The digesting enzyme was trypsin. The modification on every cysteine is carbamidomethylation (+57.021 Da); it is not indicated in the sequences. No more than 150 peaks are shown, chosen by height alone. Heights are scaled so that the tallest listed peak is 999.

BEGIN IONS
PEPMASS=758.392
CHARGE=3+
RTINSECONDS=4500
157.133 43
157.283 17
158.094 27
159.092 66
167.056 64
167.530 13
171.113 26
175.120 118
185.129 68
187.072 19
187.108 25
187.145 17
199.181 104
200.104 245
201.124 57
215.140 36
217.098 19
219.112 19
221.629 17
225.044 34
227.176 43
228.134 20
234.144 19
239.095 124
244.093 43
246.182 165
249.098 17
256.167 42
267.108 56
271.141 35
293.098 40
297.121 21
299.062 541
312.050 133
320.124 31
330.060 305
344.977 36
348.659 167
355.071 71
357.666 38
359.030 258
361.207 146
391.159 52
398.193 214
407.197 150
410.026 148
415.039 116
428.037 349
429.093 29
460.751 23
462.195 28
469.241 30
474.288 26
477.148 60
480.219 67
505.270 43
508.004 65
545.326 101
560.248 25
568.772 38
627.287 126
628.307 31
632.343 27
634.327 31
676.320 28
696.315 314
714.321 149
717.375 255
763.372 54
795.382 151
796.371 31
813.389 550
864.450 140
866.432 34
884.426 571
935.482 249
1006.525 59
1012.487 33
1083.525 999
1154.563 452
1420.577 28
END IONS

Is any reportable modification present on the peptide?
No, none to report.

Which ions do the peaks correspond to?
{"246.182": "y2", "361.207": "y3", "474.288": "y4", "545.326": "y5", "717.375": "y7", "864.450": "y8", "935.482": "y9", "1006.525": "y10", "267.108": "b2", "480.219": "b4", "627.287": "b5", "714.321": "b6", "357.666": "b6^2+", "813.389": "b7", "407.197": "b7^2+", "884.426": "b8", "1012.487": "b9", "1083.525": "b10", "1154.563": "b11", "634.327": "b12^2+", "249.098": "b2-H2O", "696.315": "b6-H2O", "348.659": "b6-H2O^2+", "795.382": "b7-H2O", "796.371": "b7-NH3", "398.193": "b7-H2O^2+", "866.432": "b8-H2O", "568.772": "b11-H2O^2+", "157.133": "int(AL-CO)", "171.113": "int(VA)", "185.129": "int(AL)", "187.072": "int(DA)", "187.108": "int(SV)", "200.104": "int(AQ)", "219.112": "int(AF)", "244.093": "int(GDA)", "256.167": "int(AAL)", "271.141": "int(AQA)", "320.124": "int(FGD)", "391.159": "int(AFGD)"}

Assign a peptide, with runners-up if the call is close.
HEVNFSVAQAALAAFGDAIDVK
Reliability: confident, 99%

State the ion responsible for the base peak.
The ion at m/z 1083.525 is b10, corresponding to the first 10 residues (HEVNFSVAQA), charge 1+.

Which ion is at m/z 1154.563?
The annotation at m/z 1154.563 is b11, which stands for the first 11 residues (HEVNFSVAQAA), charge 1+.